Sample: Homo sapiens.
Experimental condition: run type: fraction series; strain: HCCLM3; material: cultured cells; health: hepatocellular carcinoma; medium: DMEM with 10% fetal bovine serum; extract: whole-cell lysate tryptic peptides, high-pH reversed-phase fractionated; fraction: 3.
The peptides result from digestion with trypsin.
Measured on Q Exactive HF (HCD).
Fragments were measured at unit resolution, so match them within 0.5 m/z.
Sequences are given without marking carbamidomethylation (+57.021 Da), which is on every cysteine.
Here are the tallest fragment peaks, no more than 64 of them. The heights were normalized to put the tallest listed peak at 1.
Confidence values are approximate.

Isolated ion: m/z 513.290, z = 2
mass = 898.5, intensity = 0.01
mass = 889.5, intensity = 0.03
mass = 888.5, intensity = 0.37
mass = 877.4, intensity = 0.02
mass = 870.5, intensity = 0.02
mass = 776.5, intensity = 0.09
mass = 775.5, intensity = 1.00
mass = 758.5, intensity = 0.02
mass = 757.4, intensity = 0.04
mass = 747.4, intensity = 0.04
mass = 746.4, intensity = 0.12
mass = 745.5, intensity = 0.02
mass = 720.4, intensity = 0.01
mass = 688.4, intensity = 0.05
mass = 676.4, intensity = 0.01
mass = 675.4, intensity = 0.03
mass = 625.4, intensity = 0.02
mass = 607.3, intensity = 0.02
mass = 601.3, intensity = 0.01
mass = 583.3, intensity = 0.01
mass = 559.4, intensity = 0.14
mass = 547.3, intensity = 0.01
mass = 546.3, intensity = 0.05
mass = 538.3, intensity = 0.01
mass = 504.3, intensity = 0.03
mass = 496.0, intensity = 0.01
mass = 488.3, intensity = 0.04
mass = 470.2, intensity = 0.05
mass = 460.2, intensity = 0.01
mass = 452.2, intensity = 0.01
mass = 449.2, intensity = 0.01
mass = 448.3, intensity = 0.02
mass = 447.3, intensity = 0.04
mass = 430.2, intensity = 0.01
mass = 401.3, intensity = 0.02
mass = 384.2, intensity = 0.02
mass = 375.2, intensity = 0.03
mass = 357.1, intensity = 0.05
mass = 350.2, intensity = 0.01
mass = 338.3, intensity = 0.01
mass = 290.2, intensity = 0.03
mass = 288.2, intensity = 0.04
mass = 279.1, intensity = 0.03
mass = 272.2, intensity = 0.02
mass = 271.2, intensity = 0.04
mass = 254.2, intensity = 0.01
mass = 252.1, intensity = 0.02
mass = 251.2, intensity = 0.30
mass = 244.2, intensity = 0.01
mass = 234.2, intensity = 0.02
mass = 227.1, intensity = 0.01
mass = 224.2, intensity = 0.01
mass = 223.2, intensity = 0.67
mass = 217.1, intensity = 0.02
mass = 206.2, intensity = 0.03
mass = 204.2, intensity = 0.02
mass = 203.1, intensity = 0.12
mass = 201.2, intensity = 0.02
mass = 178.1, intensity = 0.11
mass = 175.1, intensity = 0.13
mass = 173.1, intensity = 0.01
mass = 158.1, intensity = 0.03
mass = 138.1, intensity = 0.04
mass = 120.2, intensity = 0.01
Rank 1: HLSTGELLR
How sure: secure
Mods: none | Elemental formula: C44H76N14O14 | Monoisotopic mass: 1024.5665 Da | Explained intensity: 66% | Bonds covered: 5 of 8 | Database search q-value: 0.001 | Protein: Adenylate kinase isoenzyme 5 (AK5, Q9Y6K8) | Neutral mass: 1024.565 Da | Specificity: one end was not made by the enzyme | Stretches of unproven order: T4-L7
Annotated peaks: {"158.1": "y1-NH3", "175.1": "y1", "223.2": "a2", "251.2": "b2", "271.2": "y2-NH3", "288.2": "y2", "504.3": "precursor-H2O(2+)", "688.4": "y6", "757.4": "y7-H2O", "775.5": "y7", "776.5": "y7+i", "870.5": "y8-H2O", "888.5": "y8", "889.5": "y8+i"}